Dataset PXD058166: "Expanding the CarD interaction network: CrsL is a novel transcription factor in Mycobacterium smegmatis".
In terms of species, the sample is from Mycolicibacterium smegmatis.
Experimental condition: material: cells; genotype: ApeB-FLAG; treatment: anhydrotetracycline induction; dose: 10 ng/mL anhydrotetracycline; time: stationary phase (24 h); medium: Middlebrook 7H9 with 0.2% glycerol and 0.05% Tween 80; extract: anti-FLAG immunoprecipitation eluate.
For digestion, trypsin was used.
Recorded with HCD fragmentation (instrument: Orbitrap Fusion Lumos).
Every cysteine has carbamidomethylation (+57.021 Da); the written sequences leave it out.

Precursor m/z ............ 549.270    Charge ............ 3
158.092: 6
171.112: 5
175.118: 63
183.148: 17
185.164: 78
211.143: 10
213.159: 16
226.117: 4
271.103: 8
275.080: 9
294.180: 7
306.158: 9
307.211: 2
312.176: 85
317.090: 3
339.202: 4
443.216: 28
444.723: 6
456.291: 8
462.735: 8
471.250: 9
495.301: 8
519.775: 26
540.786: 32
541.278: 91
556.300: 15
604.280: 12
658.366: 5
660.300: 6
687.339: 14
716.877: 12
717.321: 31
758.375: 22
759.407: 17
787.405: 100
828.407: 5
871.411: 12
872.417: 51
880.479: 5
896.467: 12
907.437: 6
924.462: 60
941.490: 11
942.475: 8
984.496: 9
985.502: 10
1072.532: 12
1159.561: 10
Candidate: VIGGCSSINAMIHMR
Reliability: 99%
PTMs: only the fixed ones
Chemical formula: C67H116N22O20S3
Monoisotopic mass: 1644.7898 Da
Bonds covered: 12 of 14
Source protein: Glucose-methanol-choline oxidoreductase:FAD dependentoxidoreductase:GMC oxidoreductase (MSMEI_3295, I7FM11)
Organism: Mycolicibacterium smegmatis
Observed mass: 1644.788 Da
Residues the ladder does not order: V1-I2
Peak assignments: 158.092 y1-NH3; 175.118 y1; 185.164 a2; 213.159 b2; 275.080 int(GGC); 306.158 y2; 443.216 y3; 556.300 y4; 660.300 y11++; 687.339 y5; 717.321 y13++; 758.375 y6; 872.417 y7; 985.502 y8; 1072.532 y9; 1159.561 y10